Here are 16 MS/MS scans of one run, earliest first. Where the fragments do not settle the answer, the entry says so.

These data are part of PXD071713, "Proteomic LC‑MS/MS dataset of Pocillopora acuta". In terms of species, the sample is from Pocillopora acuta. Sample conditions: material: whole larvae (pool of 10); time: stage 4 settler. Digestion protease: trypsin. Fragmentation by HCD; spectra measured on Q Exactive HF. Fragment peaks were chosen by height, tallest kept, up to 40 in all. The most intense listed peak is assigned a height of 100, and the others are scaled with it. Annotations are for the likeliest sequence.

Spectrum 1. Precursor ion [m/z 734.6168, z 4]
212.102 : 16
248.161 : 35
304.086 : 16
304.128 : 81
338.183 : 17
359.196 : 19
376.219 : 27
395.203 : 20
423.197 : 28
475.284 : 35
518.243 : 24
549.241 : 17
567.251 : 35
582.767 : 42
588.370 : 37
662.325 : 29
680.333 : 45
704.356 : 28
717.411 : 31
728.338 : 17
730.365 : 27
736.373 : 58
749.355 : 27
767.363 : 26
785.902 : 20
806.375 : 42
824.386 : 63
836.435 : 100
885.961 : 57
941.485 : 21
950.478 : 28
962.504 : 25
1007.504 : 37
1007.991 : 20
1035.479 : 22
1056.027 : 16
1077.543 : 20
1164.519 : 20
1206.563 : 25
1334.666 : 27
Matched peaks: {"248.161": "y2 +TK", "376.219": "y3 +Q", "475.284": "y4 +V", "588.370": "y5 +I", "717.411": "y6 +E", "962.504": "y9 +GST", "1077.543": "y10 +D", "1206.563": "y11 +E", "1334.666": "y12 +K", "736.373": "y13++ +H", "785.902": "y14++ +V", "836.435": "y15++ +T", "885.961": "y16++ +V", "950.478": "y17++ +E", "1007.504": "y18++ +N", "1056.027": "y19++ +P", "704.356": "y19+++", "423.197": "b4", "212.102": "b4++", "567.251": "b6 +GS", "680.333": "b7 +I", "767.363": "b8 +S", "824.386": "b9 +G", "1035.479": "b11 +PN", "518.243": "b11++", "1164.519": "b12 +E", "582.767": "b12++", "359.196": "y3-NH3", "941.485": "y17-H2O++", "549.241": "b6-H2O", "662.325": "b7-H2O", "749.355": "b8-H2O", "806.375": "b9-H2O", "395.203": "a4", "338.183": "TVH internal"}
Putative peptide: IDGHGSISGPNEVTVHKEDGSTEIVQTK selected as M+1 - very high

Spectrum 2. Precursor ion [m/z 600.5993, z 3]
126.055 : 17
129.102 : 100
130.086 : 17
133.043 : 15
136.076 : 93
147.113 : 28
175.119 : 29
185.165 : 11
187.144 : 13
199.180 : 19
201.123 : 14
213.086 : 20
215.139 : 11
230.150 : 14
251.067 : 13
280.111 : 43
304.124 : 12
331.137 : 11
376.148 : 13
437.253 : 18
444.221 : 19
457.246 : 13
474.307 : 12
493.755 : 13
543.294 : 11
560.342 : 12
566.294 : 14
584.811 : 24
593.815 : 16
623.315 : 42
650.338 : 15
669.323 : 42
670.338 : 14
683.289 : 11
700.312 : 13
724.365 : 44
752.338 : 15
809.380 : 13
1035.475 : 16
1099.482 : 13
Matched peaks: {"147.113": "y1 +K", "457.246": "y3 +YF", "669.323": "y5 +PD", "1099.482": "y9", "700.312": "b5", "129.102": "y1-H2O", "130.086": "y1-NH3", "809.380": "y7-CH4SO", "1035.475": "y9-CH4SO", "683.289": "b5-NH3", "133.043": "a1", "280.111": "a2", "376.148": "PDY internal", "136.076": "immonium Y"}
Putative peptide: C(+57.02)FTKYPEGM(+15.99)PDYFK selected as M+1 - moderate; or C(+57.02)FTKYPADM(+15.99)PDYFK selected as M+1 - very low

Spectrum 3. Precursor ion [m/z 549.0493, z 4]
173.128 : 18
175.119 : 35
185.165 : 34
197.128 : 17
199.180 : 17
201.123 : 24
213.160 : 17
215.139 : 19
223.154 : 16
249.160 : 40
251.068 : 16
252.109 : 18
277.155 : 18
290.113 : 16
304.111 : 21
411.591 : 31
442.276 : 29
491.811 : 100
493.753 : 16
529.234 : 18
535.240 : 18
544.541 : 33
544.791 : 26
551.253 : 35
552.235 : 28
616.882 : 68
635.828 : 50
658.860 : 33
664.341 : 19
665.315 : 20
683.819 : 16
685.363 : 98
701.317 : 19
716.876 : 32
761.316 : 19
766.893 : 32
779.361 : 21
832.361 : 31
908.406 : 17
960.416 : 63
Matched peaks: {"175.119": "y1 +R", "442.276": "y8++", "491.811": "y9++ +V", "616.882": "y11++ +HI", "411.591": "y11+++", "529.234": "b5", "761.316": "b7 +MT", "832.361": "b8 +A", "960.416": "b9 +Q", "544.541": "precursor-NH3++++", "544.791": "precursor-NH3++++ isotope"}
Putative peptide: GREGEMTAQHIVLATGLRPR selected as M+1 - high

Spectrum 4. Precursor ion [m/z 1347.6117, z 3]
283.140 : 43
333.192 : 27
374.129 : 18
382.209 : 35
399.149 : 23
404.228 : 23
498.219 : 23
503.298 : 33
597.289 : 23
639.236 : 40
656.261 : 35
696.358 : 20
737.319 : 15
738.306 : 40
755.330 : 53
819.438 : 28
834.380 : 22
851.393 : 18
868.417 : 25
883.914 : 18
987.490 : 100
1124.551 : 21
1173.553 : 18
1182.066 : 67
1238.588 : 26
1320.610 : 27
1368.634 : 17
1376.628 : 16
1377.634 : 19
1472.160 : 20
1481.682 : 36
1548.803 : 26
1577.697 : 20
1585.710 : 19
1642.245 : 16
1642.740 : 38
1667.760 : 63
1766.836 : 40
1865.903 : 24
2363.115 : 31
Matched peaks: {"333.192": "y2 +WK", "404.228": "y3 +A", "503.298": "y4 +V", "987.490": "y9", "1124.551": "y10 +H", "1238.588": "y11 +N", "1481.682": "y13 +NE", "1667.760": "y14 +W", "834.380": "y14++", "1766.836": "y15 +V", "883.914": "y15++", "1865.903": "y16 +V", "2363.115": "y21", "1182.066": "y21++", "1377.634": "y24++ +DFE", "1585.710": "y28++", "1642.245": "y29++ +I", "374.129": "b4", "656.261": "b7 +PNA", "755.330": "b8 +V", "868.417": "b9 +I", "1173.553": "y21-NH3++", "1368.634": "y24-H2O++", "639.236": "b7-NH3", "737.319": "b8-H2O", "738.306": "b8-NH3", "851.393": "b9-NH3", "283.140": "PNA internal", "382.209": "PNAV internal", "399.149": "EPGD internal", "498.219": "PGDEV internal", "597.289": "PGDEVV internal", "1642.740": "y29++ isotope"}
Putative peptide: NGSDPNAVINNGMDFEPGDEVVVWNENHPTNGDVAWK selected as M+3 - high

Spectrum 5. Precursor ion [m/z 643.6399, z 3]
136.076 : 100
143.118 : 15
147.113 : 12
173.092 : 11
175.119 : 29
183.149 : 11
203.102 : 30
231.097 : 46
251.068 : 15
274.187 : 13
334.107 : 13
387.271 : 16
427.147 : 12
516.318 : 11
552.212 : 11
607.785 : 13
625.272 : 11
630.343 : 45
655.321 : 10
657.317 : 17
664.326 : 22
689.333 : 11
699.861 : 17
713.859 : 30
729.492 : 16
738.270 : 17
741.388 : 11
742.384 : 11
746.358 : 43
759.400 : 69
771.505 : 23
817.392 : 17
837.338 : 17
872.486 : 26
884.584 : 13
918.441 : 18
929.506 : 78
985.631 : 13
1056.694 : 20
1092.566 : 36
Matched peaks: {"175.119": "y1 +R", "274.187": "y2 +V", "387.271": "y3 +I", "516.318": "y4 +E", "759.400": "y6 +EN", "872.486": "y7 +L", "929.506": "y8 +G", "1092.566": "y9 +Y", "334.107": "b3 +ADM(+15.99)", "552.212": "b5 +FA", "738.270": "b7 +EG", "837.338": "b8 +V", "741.388": "y6-H2O", "136.076": "immonium Y"}
Putative peptide: ADM(+15.99)FAEGVYGLENEIVR - moderate

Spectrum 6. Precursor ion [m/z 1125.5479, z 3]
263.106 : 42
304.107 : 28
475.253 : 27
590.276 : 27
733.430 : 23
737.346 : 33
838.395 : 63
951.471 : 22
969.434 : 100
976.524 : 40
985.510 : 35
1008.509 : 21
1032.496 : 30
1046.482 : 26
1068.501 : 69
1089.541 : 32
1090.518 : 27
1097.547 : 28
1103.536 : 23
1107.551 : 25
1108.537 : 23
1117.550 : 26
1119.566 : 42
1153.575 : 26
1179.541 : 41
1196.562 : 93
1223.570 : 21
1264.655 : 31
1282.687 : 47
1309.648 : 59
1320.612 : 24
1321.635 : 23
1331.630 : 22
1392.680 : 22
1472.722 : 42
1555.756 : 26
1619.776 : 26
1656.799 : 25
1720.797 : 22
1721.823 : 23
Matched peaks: {"475.253": "y4", "590.276": "y5 +D", "737.346": "y6 +F", "838.395": "y7 +T", "969.434": "y8 +M", "1068.501": "y9 +V", "1196.562": "y10 +Q", "1309.648": "y11 +I", "1472.722": "y12 +Y", "1720.797": "y14 +TM(+15.99)", "1320.612": "y22++", "733.430": "b6", "1282.687": "b11", "1032.496": "b17++", "1179.541": "y10-NH3", "1555.756": "y13-CH4SO", "1656.799": "y14-CH4SO", "1264.655": "b11-H2O"}
Putative peptide: KLYNTISNGKYPSWTM(+15.99)YIQVMTFDQAEK selected as M+2 - high

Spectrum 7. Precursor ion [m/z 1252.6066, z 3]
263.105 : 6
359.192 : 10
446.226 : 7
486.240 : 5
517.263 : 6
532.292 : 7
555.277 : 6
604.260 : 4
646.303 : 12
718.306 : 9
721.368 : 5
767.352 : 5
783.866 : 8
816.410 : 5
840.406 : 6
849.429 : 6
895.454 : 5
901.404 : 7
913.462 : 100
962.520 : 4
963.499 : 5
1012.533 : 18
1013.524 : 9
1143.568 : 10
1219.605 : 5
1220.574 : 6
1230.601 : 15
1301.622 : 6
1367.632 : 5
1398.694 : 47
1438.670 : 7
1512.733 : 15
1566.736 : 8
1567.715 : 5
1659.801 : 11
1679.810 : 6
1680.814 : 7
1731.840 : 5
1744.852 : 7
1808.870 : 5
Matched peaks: {"359.192": "y3 +PDK", "446.226": "y4 +S", "517.263": "y5 +A", "646.303": "y6 +E", "816.410": "y8 +GI", "913.462": "y9 +P", "1012.533": "y10 +V", "1143.568": "y11 +M", "1230.601": "y12 +S", "1301.622": "y13 +A", "1398.694": "y14 +P", "1512.733": "y15 +N", "1659.801": "y16 +F", "604.260": "b5", "718.306": "b6 +N", "1220.574": "b10", "1367.632": "b11 +F", "1438.670": "b12 +A", "1566.736": "b13 +Q", "783.866": "b13++", "1679.810": "b14 +I", "840.406": "b14++", "1808.870": "b15 +E", "895.454": "y9-H2O", "1744.852": "b15-CH4SO", "486.240": "PASMV internal", "555.277": "PGIEAS internal", "721.368": "PKNYFA internal", "1680.814": "b14 isotope"}
Putative peptide: M(+15.99)VLDENPKNYFAQIEQSAFNPASMVPGIEASPDK selected as M+2 - very high

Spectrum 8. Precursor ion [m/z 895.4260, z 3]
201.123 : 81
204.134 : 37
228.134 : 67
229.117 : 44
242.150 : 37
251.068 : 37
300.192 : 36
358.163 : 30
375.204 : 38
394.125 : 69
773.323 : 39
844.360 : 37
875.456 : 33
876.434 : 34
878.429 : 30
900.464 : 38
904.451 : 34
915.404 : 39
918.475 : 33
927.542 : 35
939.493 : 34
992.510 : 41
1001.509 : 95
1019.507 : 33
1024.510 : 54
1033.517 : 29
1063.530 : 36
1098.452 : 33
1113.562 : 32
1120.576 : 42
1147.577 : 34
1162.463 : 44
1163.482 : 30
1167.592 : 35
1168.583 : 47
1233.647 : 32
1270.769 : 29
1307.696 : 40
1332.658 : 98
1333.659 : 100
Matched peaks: {"204.134": "y2 +GK", "773.323": "y7", "844.360": "y8 +A", "915.404": "y9 +A", "1162.463": "y11 +SC(+57.02)", "228.134": "b2 +LN", "375.204": "b3 +F", "1147.577": "b11-H2O", "1332.658": "b13-H2O", "1333.659": "b13-NH3"}
Putative peptide: LNFVDFATGSLGQGLSC(+57.02)AAGM(+15.99)AYMGK selected as M+2 - low; or LNFVDFATGSLGQGLSC(+57.02)AAGMAYM(+15.99)GK selected as M+2 - low

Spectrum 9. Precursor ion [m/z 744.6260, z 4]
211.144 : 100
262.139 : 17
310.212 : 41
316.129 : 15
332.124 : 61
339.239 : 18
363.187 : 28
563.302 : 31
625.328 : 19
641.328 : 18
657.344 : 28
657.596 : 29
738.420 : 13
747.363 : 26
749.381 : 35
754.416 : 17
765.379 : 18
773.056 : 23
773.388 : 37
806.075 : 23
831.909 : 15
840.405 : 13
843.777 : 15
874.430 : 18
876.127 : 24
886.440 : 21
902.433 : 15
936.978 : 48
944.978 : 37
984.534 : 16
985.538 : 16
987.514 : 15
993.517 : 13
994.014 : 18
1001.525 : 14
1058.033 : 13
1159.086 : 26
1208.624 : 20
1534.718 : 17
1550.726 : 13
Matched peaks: {"262.139": "y2 +DK", "363.187": "y3 +T", "563.302": "y5 +SI", "749.381": "y6 +W", "886.440": "y7 +H", "1534.718": "y13", "831.909": "y14++ +K", "936.978": "y16++ +PL", "993.517": "y17++ +L", "1058.033": "y18++ +E", "1159.086": "y19++ +W(+15.99)", "773.056": "y19+++", "1208.624": "y20++ +V", "806.075": "y20+++", "843.777": "y21+++ +L", "876.127": "y22+++ +P", "657.344": "y22++++", "332.124": "b3-H2O", "641.328": "b6-H2O", "211.144": "PL internal", "310.212": "PLV internal", "339.239": "PLK internal", "754.416": "PLVW(+15.99)EL internal", "657.596": "y22++++ isotope", "773.388": "y19+++ isotope", "994.014": "y17++ isotope"}
Putative peptide: DSFPLVW(+15.99)ELPLKGDSFELHWSITDK - low; or DSFPLVWELP(+15.99)LKGDSFELHWSITDK - very low

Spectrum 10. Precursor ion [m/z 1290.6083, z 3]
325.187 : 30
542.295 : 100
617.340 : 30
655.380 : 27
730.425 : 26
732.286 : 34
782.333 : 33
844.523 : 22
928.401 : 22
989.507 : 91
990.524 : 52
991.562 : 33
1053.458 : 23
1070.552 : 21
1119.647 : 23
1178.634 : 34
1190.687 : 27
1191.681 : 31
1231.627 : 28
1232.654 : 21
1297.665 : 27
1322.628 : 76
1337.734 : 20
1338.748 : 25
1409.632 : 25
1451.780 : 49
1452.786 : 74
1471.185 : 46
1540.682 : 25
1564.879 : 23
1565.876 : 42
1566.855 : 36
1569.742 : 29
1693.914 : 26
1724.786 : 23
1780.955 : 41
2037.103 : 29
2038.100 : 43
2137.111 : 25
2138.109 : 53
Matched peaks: {"782.333": "y5", "1053.458": "y8 +GVD", "1409.632": "y11 +VQE", "1540.682": "y12 +M", "1724.786": "y14 +AL", "1322.628": "y22++", "1471.185": "y25++ +PEA", "732.286": "b7", "928.401": "b9 +PV"}
Putative peptide: M(+15.99)DVDPSAPVPEAPPQPNC(+57.02)LIALMVQEGVDFHC(+57.02)YR selected as M+1 - low; or MDVDP(+15.99)SAPVPEAPPQPNC(+57.02)LIALMVQEGVDFHC(+57.02)YR selected as M+1 - very low

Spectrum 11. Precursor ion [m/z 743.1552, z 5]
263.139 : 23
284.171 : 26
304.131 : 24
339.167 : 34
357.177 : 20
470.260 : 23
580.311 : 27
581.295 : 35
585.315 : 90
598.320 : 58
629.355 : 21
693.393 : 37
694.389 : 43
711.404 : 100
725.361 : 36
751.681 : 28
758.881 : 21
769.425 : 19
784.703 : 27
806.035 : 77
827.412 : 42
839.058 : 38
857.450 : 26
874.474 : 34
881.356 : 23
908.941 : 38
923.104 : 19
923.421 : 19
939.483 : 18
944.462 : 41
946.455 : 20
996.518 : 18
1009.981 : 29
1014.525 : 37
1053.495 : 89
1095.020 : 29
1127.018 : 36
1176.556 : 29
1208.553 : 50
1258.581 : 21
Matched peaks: {"284.171": "y2 +HK", "585.315": "y5 +PGF", "758.881": "y13++", "827.412": "y14++ +H", "908.941": "y15++ +Y", "944.462": "y16++ +A", "1009.981": "y17++ +M", "1053.495": "y18++ +S", "1127.018": "y19++ +M(+15.99)", "751.681": "y19+++", "1208.553": "y20++ +Y", "806.035": "y20+++", "839.058": "y21+++ +V", "598.320": "b5", "711.404": "b6 +L", "874.474": "b7 +Y", "1095.020": "y19-CH4SO++", "1176.556": "y20-CH4SO++", "339.167": "b3-NH3", "580.311": "b5-H2O", "581.295": "b5-NH3", "693.393": "b6-H2O", "857.450": "b7-NH3", "1014.525": "b9-H2O", "263.139": "YV internal", "357.177": "NLE internal", "470.260": "INLE internal"}
Putative peptide: QINLELYASYVYM(+15.99)SMAYHFDRDDVALPGFHK selected as M+2 - very high

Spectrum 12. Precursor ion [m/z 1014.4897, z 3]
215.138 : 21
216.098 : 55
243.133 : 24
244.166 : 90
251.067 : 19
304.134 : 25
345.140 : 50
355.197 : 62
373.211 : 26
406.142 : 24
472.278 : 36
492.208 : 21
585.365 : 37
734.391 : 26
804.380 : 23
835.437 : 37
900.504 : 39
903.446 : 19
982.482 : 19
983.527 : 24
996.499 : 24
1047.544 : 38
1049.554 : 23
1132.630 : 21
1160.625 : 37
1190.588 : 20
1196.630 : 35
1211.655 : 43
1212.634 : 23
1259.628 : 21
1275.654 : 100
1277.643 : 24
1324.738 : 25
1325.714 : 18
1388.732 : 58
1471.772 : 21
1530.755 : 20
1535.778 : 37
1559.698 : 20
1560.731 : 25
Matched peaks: {"734.391": "y7", "835.437": "y8 +T", "1049.554": "y10 +TL", "1196.630": "y11 +F", "1559.698": "b16", "1132.630": "y11-CH4SO"}
Putative peptide: VGSPVTLGSC(+57.02)DGDVSQWVFTLTGGLM(+15.99)NVK selected as M+1 - low; or VGSPVTLGSC(+57.02)DGDVSQ(+0.98)WVFTLTGGLM(+15.99)NVK - very low

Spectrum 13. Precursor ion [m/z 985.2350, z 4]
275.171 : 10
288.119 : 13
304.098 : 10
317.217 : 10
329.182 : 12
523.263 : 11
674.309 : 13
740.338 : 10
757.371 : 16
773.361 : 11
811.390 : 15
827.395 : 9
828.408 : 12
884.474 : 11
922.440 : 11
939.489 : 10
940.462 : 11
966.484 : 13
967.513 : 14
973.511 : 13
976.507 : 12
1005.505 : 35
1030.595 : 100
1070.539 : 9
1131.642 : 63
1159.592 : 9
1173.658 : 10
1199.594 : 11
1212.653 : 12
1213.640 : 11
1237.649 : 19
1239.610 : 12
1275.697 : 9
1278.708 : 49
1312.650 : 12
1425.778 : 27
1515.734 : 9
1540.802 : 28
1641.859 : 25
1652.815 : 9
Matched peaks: {"275.171": "y3 +AGK", "288.119": "b3 +ADT", "757.371": "b7", "828.408": "b8 +A", "1070.539": "b10 +LE", "1312.650": "b12 +EI", "940.462": "y16-NH3++", "740.338": "b7-NH3", "811.390": "b8-NH3"}
Putative peptide: ADTLENLALEEIDQSNSVPFIHYDPDTLMIYLAGK selected as M+2 - low; or ADTLENLALEEIDQSN(+0.98)SVPFIHYDPDTLMIYLAGK selected as M+1 - very low

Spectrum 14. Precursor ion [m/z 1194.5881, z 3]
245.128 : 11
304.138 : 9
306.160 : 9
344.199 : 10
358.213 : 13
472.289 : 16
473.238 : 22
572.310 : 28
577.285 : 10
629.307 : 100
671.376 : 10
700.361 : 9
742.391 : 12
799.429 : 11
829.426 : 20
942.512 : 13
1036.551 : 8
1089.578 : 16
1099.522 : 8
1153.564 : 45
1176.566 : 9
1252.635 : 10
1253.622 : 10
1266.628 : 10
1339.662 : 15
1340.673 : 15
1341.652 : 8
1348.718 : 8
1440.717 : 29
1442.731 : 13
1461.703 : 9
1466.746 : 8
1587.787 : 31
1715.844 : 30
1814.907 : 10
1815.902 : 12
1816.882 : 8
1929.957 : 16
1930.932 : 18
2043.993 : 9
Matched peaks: {"472.289": "y4", "1153.564": "y10", "577.285": "y10++", "1266.628": "y11 +L", "1466.746": "y13 +TV", "358.213": "y3-NH3", "1341.652": "y24-NH3++", "1099.522": "b19-H2O++"}
Putative peptide: AHC(+57.02)REDLLAGIDEFLM(+15.99)QVTVLPPGEWDPSIR selected as M+1 - low

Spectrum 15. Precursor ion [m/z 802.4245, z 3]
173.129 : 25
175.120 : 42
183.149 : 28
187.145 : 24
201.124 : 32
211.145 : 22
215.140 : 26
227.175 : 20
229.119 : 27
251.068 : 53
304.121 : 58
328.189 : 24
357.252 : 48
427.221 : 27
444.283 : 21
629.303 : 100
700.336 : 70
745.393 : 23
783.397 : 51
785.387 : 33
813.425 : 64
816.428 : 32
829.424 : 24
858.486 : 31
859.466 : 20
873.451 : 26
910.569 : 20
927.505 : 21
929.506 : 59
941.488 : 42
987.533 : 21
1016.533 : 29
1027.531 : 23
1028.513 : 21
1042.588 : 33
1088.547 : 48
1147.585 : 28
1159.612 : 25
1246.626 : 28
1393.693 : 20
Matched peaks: {"357.252": "y3 +PIK", "745.393": "y6 +EC(+57.02)V", "858.486": "y7 +L", "929.506": "y8 +A", "1016.533": "y9 +S", "1147.585": "y10 +M", "229.119": "b2 +ID", "328.189": "b3 +V", "816.428": "b7", "1027.531": "b10-H2O", "1028.513": "b10-NH3", "201.124": "a2"}
Putative peptide: IDVLFNNAGTLVMSALEC(+57.02)VPIK selected as M+1 - high

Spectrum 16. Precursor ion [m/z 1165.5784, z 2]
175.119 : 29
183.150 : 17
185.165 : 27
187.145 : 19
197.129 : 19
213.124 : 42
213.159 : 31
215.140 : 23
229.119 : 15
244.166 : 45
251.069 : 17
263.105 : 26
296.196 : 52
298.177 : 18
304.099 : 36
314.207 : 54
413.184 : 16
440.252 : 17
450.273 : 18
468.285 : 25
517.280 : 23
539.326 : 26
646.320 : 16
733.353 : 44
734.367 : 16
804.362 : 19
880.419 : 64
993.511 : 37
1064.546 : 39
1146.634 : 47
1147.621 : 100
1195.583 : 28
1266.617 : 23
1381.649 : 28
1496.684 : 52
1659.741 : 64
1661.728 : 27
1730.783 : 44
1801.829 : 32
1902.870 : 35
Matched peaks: {"244.166": "y2 +PK", "517.280": "y4 +C(+57.02)L", "646.320": "y5 +E", "733.353": "y6 +S", "880.419": "y7 +F", "993.511": "y8 +I", "1064.546": "y9 +A", "1195.583": "y10 +M", "1266.617": "y11 +A", "1381.649": "y12 +D", "1496.684": "y13 +D", "1659.741": "y14 +Y", "1730.783": "y15 +A", "1801.829": "y16 +A", "1902.870": "y17 +T", "213.159": "b2 +VL", "314.207": "b3 +T", "296.196": "b3-H2O", "185.165": "a2", "187.145": "LT-CO internal", "197.129": "LT-H2O internal", "215.140": "LT internal"}
Putative peptide: VLTITAAYDDAMAIFSEC(+57.02)LPK selected as M+1 - very high